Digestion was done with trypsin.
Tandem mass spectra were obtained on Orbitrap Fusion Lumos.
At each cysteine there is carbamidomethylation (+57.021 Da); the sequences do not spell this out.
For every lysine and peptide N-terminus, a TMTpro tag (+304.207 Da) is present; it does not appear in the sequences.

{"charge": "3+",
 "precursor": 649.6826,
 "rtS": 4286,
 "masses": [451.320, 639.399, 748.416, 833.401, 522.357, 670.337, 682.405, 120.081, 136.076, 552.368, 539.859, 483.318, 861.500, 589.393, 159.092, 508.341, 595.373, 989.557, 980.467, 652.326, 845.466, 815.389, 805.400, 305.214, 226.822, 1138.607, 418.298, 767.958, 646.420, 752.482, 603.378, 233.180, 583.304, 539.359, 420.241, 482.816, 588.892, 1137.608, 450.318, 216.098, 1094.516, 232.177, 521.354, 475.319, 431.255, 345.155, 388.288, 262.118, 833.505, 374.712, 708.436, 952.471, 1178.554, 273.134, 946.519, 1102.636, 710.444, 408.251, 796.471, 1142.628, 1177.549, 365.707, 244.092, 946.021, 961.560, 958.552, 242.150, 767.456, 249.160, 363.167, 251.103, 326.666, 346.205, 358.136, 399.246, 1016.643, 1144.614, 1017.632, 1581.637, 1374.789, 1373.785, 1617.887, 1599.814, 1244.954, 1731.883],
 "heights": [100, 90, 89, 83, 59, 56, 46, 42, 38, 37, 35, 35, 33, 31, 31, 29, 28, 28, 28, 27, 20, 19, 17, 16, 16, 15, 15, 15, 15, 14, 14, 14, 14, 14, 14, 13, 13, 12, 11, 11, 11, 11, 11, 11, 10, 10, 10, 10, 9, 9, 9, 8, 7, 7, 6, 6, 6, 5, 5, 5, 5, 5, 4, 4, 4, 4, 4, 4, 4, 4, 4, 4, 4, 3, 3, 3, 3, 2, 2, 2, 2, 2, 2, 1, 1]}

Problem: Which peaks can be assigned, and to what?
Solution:
mz,ion
120.081,imm F
136.076,imm Y
305.214,cleaved tag
345.155,internal FNT-18
363.167,internal FNT
420.241,b1
451.320,y1
552.368,y2
583.304,b2
639.399,y3
652.326,b3-18
670.337,b3
752.482,y4
805.400,a4
815.389,b4-18
833.401,b4
952.471,a5
980.467,b5
1094.516,b6
1177.549,b7-18

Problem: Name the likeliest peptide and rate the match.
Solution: DYSYFNTLSTK
Confidence in the match: 0.99
Competing matches: none close

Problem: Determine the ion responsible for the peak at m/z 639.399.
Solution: m/z 639.399 is labelled y3, which refers to the last 3 residues (STK), charge 1+.